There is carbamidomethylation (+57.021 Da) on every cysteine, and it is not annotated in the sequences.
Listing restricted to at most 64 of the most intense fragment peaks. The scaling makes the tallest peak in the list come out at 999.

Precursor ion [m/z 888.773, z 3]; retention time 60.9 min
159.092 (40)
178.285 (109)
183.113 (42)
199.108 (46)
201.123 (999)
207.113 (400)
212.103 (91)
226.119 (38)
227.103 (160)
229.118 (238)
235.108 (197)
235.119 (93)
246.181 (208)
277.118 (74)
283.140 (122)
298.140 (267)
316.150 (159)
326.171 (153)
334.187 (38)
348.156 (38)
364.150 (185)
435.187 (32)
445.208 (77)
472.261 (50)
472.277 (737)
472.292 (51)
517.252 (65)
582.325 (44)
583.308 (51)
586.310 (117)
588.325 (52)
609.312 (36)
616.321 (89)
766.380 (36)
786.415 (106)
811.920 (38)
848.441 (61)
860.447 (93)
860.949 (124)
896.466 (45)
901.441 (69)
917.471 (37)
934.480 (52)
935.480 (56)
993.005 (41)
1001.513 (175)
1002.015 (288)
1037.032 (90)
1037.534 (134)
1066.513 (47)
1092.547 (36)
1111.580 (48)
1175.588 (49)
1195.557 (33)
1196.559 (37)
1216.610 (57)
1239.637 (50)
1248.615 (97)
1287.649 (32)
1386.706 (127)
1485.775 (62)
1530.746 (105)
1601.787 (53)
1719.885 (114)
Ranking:
1. AVTPGTYQVPQPMVESMYVPQWR (0.90)
Matched intensity: 6% | Cleavages seen: 6 of 22 | From protein: Alpha-2-macroglobulin (yfhM, P76578) | Protein's organism: Escherichia coli
Identified fragments:
159.092 → imm(W)
586.310 → y4
848.441 → y6
917.471 → b9
1066.513 → y8
1195.557 → y9
1196.559 → y9 iso1
1239.637 → b12

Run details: Sampled organism(s): Escherichia coli. Recorded for this sample: run type: fraction series; strain: K12; material: affinity pull-down eluate from cell lysate; genotype: SPA-tagged nusG; treatment: anti-FLAG pull-down, bait NusG; extract: sulfo-SDA crosslinked tryptic peptides, peptide size exclusion fraction; fraction: SEC fraction 07. Cleaved with trypsin. The peptides were measured on Orbitrap Fusion Lumos.